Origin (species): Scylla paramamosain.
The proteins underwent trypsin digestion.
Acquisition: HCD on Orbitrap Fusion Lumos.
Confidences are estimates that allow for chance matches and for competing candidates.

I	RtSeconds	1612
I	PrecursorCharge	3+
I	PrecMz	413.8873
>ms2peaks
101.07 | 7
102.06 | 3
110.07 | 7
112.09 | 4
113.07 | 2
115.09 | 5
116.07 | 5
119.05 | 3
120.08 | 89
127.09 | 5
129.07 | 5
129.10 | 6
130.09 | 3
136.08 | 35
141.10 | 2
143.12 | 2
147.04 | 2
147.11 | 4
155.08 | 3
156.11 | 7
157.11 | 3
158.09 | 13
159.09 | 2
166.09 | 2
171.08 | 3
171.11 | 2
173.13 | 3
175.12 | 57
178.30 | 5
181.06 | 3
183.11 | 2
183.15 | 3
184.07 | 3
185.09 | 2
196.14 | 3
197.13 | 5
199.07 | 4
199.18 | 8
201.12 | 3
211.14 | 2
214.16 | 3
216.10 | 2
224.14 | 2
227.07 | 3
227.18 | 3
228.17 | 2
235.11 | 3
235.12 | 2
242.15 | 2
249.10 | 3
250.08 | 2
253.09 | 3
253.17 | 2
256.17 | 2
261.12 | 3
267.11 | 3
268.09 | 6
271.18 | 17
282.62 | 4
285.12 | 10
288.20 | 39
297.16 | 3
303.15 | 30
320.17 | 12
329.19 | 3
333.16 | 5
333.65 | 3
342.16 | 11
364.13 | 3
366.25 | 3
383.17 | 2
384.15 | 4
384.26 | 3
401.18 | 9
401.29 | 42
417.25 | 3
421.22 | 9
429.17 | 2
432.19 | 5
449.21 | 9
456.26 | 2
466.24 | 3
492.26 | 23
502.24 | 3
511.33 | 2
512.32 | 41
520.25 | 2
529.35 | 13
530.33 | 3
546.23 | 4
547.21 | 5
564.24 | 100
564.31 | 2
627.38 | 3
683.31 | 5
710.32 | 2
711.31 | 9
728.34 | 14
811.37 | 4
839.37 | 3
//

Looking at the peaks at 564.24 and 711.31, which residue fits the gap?
The two peaks differ by 147.07; this matches phenylalanine (F), residue mass 147.07.

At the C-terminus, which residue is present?
Arginine (R).

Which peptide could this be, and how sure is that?
  YREDFQLLR | near certain

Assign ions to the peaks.
imm(Q) (101.07) | imm(E) (102.06) | imm(R-NH3) (112.09) | imm(F) (120.08) | imm(Y) (136.08) | y1-H2O (157.11) | y1-NH3 (158.09) | y1 (175.12) | int. LL-CO (199.18) | int. QL-CO (214.16) | int. LL (227.18) | int. QL (242.15) | y2-NH3 (271.18) | b4++ (282.62) | y2 (288.20) | b2-NH3 (303.15) | b2 (320.17) | int. RED-H2O (383.17) | y3-NH3 (384.26) | int. RED (401.18) | y3 (401.29) | a3 (421.22) | b3-NH3 (432.19) | b3 (449.21) | y4-H2O (511.33) | y4-NH3 (512.32) | y4 (529.35) | b4-H2O (546.23) | b4-NH3 (547.21) | b4 (564.24) | a5 (683.31) | b5 (711.31) | a6 (811.37) | b6 (839.37)